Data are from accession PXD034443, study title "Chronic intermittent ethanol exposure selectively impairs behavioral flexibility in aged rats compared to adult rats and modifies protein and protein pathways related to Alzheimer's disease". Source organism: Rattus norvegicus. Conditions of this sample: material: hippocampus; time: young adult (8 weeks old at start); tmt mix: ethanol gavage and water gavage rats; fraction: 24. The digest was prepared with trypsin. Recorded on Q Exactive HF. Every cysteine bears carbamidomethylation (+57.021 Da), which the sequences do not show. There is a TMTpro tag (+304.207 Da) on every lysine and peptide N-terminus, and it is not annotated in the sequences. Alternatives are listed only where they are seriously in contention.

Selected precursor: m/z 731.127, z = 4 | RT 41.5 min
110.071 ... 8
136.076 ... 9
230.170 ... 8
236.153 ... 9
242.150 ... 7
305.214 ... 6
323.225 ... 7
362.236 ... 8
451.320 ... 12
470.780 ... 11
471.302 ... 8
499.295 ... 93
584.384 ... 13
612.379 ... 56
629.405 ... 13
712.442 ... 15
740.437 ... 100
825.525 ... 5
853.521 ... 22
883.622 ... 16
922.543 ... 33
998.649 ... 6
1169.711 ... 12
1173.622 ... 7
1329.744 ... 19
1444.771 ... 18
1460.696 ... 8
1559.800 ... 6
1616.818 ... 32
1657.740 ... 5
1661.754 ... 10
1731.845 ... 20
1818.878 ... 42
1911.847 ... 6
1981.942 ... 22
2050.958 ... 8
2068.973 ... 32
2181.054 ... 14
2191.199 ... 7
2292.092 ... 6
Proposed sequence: GHIQLSYSDGDDCGNDKK (almost certain, 99%)
Mods: only the fixed ones | Formula: C105[13C]21H200N28[15N]6O42S | Intensity explained: 89% | Cleavages seen: 16 of 17 | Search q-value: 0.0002 | Precursor neutral mass: 2920.479 Da | Order not fixed by the main ion series: G14-N15
Annotation: y1 = 451.320, y2 = 883.622, y3 = 998.649, y5 = 1169.711, y6 = 1329.744, y7 = 1444.771, y8 = 1559.800, y9 = 1616.818, y10 = 1731.845, y11 = 1818.878, y12 = 1981.942, y13 = 2068.973, b1 = 362.236, b2 = 499.295, b3 = 612.379, b4 = 740.437, b5 = 853.521, b6(2+) = 470.780, y13-H2O = 2050.958, y15-H2O = 2292.092, b6-H2O = 922.543, b8-NH3 = 1173.622, b11-NH3 = 1460.696, a2 = 471.302, a3 = 584.384, a4 = 712.442, a5 = 825.525, int IQ = 242.150, imm H = 110.071, imm Y = 136.076, tag ion = 305.214